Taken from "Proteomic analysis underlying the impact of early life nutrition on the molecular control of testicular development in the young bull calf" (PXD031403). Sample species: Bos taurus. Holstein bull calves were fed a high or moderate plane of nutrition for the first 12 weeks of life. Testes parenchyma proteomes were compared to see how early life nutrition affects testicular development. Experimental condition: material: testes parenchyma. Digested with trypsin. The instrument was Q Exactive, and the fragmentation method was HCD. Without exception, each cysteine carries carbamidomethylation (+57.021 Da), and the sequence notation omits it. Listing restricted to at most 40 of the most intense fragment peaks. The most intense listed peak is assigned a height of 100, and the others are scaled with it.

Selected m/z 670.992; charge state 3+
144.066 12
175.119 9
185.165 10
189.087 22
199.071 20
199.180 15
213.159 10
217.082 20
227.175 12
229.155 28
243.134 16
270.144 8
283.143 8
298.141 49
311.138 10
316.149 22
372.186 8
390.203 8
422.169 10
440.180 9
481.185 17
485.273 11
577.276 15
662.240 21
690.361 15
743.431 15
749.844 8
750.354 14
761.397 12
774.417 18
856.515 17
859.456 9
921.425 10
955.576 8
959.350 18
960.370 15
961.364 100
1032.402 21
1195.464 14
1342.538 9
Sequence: EFQEFCPTILQQLDSR
Match confidence: 60%
Precursor neutral mass: 2009.954 Da
Fragment assignments: 175.119: y1, 859.456: y7
Likely co-fragmented peptide: LGGSAVISLEGKPL, charge 2, m/z 670.89; its peaks: 229.155: y2, 485.273: b6, 743.431: y7, 856.515: y8, 955.576: y9